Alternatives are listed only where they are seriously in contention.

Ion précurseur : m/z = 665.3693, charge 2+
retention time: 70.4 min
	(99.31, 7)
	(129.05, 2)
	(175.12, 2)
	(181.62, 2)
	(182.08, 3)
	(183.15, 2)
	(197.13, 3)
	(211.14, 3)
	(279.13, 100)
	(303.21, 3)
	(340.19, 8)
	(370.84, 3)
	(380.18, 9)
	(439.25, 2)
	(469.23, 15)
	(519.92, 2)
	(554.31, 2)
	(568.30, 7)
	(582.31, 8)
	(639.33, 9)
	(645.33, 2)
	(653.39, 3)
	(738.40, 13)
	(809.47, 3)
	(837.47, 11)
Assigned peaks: y1 +Y 182.08 | y2 +P 279.13 | y3 +T 380.18 | b2 +VP 197.13 | b4 +LE 439.25 | b5 +E 568.30 | b7 +IG 738.40 | b8 +V 837.47 | a8 809.47 | int. PL-CO 183.15 | int. PL 211.14 | int. PLE 340.19 | int. PLEEI 582.31 | int. PLEEIG 639.33
Proposed sequence: VPLEEIGVITPY
ID confidence: confident, 99%
Calculated mass: 1328.7228 Da
Error: +1.0 ppm
Explained intensity: 80%
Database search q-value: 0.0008
Protein match: Putative ATP-dependent RNA helicase ECM32 (ECM32, P32644)
Position in protein: 968-979
Precursor neutral mass: 1328.724 Da
Peptide ends: one end was not made by the enzyme
Order not shown by the fragments: V1-P2, L3-E4, I6-G7

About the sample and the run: The sample was obtained from Saccharomyces cerevisiae. Sample conditions: strain: BY4741; material: cells; genotype: ARD1-protein A tagged; treatment: bait Ard1p (NatA); extract: IgG affinity purification of translating ribosomes (sel-TRAP). Cleaved with trypsin. Which instrument and fragmentation? Q Exactive and HCD.